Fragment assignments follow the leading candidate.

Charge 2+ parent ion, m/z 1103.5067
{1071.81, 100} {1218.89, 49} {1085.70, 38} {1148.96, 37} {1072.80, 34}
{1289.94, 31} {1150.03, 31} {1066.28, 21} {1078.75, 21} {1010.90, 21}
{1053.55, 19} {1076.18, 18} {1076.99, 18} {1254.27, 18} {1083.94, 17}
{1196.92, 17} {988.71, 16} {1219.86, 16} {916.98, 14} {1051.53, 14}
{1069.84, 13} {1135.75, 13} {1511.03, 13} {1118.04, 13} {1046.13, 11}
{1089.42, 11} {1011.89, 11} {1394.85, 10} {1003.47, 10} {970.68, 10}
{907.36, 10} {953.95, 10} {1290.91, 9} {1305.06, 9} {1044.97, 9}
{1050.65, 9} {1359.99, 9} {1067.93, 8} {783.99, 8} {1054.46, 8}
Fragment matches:
  1071.81 y9
  1218.89 y10
  1289.94 y11
  907.36 y16 2+
  988.71 b9
  1135.75 b10
  970.68 b9-H2O
  1072.80 y9 isotope
  1219.86 y10 isotope
  1290.91 y11 isotope
Assignment: VM[+15.9949]FSTDGYAFPETYYLGTK 0.90
PTMs: oxidation on M2 | Elemental formula: C103H144N20O32S | Theoretical neutral mass: 2204.9976 Da | Precursor mass error: +0.6 ppm | Share of listed intensity explained: 38% | Bond coverage: 4 of 18 | From protein: GS catalytic domain-containing protein (SELMODRAFT_168945, D8R856) | Protein positions: 326-344 | Species: Selaginella moellendorffii | Stretches of unproven order: V1-F3, S4-Y8, P11-K19

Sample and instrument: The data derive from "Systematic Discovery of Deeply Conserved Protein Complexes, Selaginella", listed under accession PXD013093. The sample analysed here came from Selaginella moellendorffii. Peptides were produced with trypsin as the protease. Data acquired on Orbitrap Fusion Lumos. Fragment tolerance: 0.5 m/z.